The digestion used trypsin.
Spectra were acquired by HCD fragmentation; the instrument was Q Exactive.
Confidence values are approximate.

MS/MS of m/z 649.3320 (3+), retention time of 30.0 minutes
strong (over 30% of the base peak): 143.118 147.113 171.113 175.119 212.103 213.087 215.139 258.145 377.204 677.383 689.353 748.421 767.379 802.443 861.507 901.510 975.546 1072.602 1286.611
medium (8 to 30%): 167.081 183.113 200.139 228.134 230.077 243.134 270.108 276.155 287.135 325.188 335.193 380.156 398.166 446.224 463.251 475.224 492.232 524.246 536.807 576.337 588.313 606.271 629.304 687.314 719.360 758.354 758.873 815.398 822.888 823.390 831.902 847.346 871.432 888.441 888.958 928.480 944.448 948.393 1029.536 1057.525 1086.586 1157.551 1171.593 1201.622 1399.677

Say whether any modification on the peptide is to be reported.
No modifications to list.

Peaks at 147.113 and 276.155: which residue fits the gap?
Gap: 129.042 | Match: glutamate (E) | Residue mass: 129.043

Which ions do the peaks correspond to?
147.11 = y1, 276.16 = y2, 377.20 = y3, 492.23 = y4, 606.27 = y5, 719.36 = y6, 767.38 = y14 2+, 831.90 = y15 2+, 888.44 = y16 2+, 171.11 = b2, 258.15 = y2-H2O, 758.87 = y14-NH3 2+, 822.89 = y15-H2O 2+, 823.39 = y15-NH3 2+, 143.12 = a2, 287.14 = int(TAN)

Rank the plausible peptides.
{"AVIETANRADSVLNDTEK": 0.99}